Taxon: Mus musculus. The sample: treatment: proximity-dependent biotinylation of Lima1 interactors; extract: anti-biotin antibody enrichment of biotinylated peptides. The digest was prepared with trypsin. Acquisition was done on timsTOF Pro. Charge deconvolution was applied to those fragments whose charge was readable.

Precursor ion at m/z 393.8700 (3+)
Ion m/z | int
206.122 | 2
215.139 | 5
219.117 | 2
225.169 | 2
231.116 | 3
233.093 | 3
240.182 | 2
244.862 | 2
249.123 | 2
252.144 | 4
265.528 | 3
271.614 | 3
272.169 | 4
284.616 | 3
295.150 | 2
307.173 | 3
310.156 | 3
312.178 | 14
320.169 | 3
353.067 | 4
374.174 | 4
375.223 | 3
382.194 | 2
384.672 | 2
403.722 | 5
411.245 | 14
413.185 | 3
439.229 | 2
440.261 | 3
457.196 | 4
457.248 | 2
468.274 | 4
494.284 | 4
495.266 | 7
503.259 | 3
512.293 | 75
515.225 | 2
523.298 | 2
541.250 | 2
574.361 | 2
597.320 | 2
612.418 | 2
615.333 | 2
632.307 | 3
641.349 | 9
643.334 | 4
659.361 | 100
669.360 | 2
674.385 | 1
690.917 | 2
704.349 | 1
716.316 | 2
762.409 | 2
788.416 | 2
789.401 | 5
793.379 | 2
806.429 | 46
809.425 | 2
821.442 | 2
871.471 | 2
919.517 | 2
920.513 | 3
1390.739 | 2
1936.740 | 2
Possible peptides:
1. MELFFTVHR (firm)
Modifications: none
Share of listed intensity explained: 72%
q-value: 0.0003
Protein match: Exportin-4 (Xpo4, Q9ESJ0)
Protein positions: 275-283
Observed mass: 1178.588 Da
Termini: one end was not made by the enzyme
Annotation: {"y5": 659.361, "y4": 512.293, "y6": 806.429, "y3": 411.245, "y2": 312.178, "y5-H2O": 641.349, "y4-NH3": 495.266, "y6++": 403.722, "y6-NH3": 789.401, "b3": 374.174, "y4-H2O": 494.284, "a2": 233.093, "y7": 919.517, "y2-NH3": 295.150, "y6-H2O": 788.416, "internal-FT": 249.123}